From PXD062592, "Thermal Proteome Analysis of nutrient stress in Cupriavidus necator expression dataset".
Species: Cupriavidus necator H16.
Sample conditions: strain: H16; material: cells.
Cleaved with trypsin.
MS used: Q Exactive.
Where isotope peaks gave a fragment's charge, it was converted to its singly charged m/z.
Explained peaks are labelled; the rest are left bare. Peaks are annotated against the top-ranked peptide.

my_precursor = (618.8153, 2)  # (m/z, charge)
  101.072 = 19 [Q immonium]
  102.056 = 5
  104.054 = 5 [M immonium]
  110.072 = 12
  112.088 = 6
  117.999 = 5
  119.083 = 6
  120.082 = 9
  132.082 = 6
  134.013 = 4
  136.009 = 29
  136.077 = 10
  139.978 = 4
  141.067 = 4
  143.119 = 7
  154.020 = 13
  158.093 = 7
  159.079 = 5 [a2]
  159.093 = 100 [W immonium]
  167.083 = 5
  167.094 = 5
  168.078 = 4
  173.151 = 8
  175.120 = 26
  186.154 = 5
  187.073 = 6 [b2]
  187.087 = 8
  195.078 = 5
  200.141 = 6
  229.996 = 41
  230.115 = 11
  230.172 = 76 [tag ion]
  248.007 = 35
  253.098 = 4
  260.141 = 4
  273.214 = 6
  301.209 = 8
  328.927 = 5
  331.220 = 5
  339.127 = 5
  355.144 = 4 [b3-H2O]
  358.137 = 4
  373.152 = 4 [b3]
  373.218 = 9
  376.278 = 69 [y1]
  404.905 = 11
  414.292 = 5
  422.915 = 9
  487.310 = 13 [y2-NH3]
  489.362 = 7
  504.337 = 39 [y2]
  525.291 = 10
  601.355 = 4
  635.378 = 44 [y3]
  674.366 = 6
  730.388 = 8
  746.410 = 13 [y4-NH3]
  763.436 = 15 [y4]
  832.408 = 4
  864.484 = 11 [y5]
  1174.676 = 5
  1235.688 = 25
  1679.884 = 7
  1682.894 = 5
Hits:
  ADWTQMQK(tmt) - almost certain
Calculated mass: 1235.6171 Da | Share of listed intensity explained: 49% | Cleavages seen: 6 of 7 | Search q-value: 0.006 | From protein: Glutamine synthetase (glnA1, Q0K990) | Protein positions: 235-242 | Protein's organism: Cupriavidus necator | Measured neutral mass: 1235.616 Da | Order taken from the database: A1-D2